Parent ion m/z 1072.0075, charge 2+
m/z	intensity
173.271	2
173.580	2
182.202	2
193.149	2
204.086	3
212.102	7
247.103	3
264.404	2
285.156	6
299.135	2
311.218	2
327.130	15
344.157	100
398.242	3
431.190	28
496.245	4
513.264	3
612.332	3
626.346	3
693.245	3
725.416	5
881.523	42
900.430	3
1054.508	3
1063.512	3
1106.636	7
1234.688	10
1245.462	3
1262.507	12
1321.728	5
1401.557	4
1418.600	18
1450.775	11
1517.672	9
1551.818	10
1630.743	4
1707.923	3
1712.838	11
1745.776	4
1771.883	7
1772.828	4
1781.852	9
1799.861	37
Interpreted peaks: 212.102: int. PGG; 247.103: y3; 285.156: b3; 299.135: int. SPGG; 327.130: y4-NH3; 344.157: y4; 398.242: b4; 431.190: y5; 496.245: b5-NH3; 513.264: b5; 626.346: b6; 693.245: y7; 725.416: b7; 881.523: b8; 900.430: b16^2; 1063.512: precursor-NH3^2; 1106.636: b10; 1234.688: b11; 1245.462: y12-NH3; 1262.507: y12; 1321.728: b12; 1401.557: y13-NH3; 1418.600: y13; 1450.775: b13; 1517.672: y14; 1551.818: b14; 1630.743: y15; 1712.838: b15; 1745.776: y16; 1781.852: b16-H2O; 1799.861: b16
Rank 1: GLNLDIVRPQQSETC(cm)SPGGN
Estimated probability: 99%
Modified residues: carboxymethylation on C15
Theoretical neutral mass: 2142.0011 Da
Matched intensity: 92%
Bonds covered: 14 of 19
Observed mass: 2142.000 Da
Order not fixed by the main ion series: G1-N3, P9-Q10, G18-N20

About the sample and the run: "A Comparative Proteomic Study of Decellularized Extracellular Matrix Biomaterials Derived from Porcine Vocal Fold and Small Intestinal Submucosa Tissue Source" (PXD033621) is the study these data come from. The sample was obtained from Sus scrofa. Experimental condition: material: vocal fold; treatment: native (not decellularized). enzyme=trypsin. The instrument in this experiment was Orbitrap Fusion.